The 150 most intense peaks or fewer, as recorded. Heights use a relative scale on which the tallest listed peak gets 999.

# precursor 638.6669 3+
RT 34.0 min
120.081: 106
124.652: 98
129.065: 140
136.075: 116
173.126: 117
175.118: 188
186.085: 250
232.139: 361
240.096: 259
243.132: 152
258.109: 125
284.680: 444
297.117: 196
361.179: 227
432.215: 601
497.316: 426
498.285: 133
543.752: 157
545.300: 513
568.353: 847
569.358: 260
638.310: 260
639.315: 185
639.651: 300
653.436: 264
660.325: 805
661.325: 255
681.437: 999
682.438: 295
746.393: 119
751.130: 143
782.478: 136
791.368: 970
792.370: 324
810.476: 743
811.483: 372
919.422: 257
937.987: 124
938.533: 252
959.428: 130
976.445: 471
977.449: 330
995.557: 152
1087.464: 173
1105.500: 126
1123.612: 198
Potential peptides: {"RVQIAIEQGQMDLAEGR": "near certain, 99%"}
Mods: none
Formula: C79H136N26O27S
Error: -0.0 ppm
Intensity explained: 82%
Backbone bonds with an ion: 13 of 16
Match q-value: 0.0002
Measured neutral mass: 1912.979 Da
Matched peaks: 175.118 y1 | 186.085 int QG | 232.139 y2 | 240.096 int EQ-H2O | 243.132 int IE | 258.109 int EQ | 284.680 b5^2 | 361.179 y3 | 432.215 y4 | 497.316 b4 | 498.285 b9^2 | 543.752 y10-H2O^2 | 545.300 y5 | 568.353 b5 | 569.358 b5 isotope | 660.325 y6 | 661.325 y6 isotope | 681.437 b6 | 682.438 b6 isotope | 782.478 a7 | 791.368 y7 | 792.370 y7 isotope | 810.476 b7 | 811.483 b7 isotope | 919.422 y8 | 938.533 b8 | 976.445 y9 | 977.449 y9 isotope | 995.557 b9 | 1123.612 b10

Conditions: Proteolysis was carried out with trypsin. Fragmentation: HCD; instrument: Orbitrap Exploris 480.